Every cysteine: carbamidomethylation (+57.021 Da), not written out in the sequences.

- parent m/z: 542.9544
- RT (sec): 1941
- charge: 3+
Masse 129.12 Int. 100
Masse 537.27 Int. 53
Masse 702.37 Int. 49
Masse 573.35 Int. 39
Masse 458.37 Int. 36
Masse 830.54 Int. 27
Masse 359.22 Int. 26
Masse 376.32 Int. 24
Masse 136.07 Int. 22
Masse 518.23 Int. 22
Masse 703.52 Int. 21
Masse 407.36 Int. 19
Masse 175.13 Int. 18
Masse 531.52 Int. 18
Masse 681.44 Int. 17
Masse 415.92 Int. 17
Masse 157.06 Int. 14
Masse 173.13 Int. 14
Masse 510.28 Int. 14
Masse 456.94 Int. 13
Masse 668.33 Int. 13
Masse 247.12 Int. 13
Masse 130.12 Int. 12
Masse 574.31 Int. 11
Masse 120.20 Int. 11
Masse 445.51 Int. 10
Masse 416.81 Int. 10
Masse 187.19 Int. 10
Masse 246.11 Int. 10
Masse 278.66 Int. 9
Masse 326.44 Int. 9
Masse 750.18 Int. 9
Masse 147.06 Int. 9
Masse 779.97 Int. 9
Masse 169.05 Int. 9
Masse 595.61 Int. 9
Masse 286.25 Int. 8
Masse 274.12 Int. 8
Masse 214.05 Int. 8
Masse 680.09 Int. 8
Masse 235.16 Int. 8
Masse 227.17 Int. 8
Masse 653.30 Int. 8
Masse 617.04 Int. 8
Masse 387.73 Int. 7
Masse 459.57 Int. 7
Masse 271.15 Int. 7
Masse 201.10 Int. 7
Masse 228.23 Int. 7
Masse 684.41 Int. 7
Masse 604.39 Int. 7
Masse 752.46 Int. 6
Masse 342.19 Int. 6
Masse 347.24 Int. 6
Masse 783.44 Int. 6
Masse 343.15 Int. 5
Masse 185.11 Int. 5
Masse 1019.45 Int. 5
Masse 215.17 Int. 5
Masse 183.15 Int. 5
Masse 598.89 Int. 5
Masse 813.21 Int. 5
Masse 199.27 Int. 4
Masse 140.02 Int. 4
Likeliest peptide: QYKDYVKEDVAIR
Conf.: 99%
Molecular formula: C73H115N19O23; Cleavages seen: 9 of 12; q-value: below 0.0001; Protein match: Small ribosomal subunit protein uS3 (rpsC, A0QSD7); Measured neutral mass: 1625.841 Da; Stretches of unproven order: D4-V6, A11-I12
Labelled peaks: 136.07 Imm-Y, 157.06 y1-H2O, 175.13 y1, 271.15 y2-NH3, 274.12 b2-H2O, 342.19 y3-NH3, 359.22 y3, 415.92 y7++, 458.37 y4, 518.23 b4-NH3, 537.27 prec-H2O+++, 573.35 y5, 574.31 y5 M+1, 604.39 y10++, 668.33 y11++, 684.41 y6-H2O, 702.37 y6, 703.52 y6 M+1, 750.18 y12++, 830.54 y7

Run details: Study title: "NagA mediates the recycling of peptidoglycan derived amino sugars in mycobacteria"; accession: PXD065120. Organism of origin: Mycolicibacterium smegmatis. Sample conditions: material: whole cells; medium: Middlebrook 7H9; time: mid-exponential phase (OD600 0.8); genotype: wild type. The digest was prepared with trypsin. Instrument used: Orbitrap Fusion. Low-resolution MS/MS; allow 0.5 m/z on fragment masses.